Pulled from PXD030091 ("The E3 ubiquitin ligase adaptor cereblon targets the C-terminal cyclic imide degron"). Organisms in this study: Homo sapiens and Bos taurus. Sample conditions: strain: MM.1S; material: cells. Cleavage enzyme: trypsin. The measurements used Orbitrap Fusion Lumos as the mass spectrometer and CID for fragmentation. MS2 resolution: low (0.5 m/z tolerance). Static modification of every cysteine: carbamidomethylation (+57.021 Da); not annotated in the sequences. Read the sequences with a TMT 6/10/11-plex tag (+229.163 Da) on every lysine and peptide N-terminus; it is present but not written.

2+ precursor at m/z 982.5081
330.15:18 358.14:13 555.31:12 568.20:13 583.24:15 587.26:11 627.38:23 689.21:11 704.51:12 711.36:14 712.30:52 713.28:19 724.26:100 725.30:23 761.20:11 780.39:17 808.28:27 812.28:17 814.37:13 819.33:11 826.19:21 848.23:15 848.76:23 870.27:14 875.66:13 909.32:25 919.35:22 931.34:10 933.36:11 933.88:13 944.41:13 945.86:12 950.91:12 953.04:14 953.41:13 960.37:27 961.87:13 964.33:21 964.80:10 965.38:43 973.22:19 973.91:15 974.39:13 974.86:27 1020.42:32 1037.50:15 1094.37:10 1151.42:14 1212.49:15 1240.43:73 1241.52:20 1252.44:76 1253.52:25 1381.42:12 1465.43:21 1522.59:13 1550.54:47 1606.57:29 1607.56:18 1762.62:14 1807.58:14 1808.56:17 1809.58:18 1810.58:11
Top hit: QGPAETGGQGQPQGPGLR
Conf.: secure, 99%
Modifications: only the fixed ones
Error: -2.9 ppm
Intensity explained: 52%
From protein: Protein SCO2 homolog, mitochondrial (SCO2, O43819)
Position in protein: 41-58
Species: Homo sapiens
Measured neutral mass: 1963.002 Da
Stretches of unproven order: G2-A4, G8-Q11, P15-R18
Peak labels:
a1+ 330.15
b1+ 358.14
a4+ 555.31
b4+ 583.24
y6+ 627.38
b5+ 712.30
b5+ isotope 713.28
y7+ 724.26
y7+ isotope 725.30
b7+ 870.27
y9+ or b8-H2O+ 909.32
prec-H2O++ 973.22
y10-NH3+ 1020.42
y10+ or b9-H2O+ 1037.50
y11+ 1094.37
y12+ 1151.42
a11+ 1212.49
b11+ 1240.43
b11+ isotope 1241.52
y13+ 1252.44
y13+ isotope 1253.52
y14+ 1381.42
b13+ 1465.43
b14+ 1522.59
y17+ 1606.57
y17+ isotope 1607.56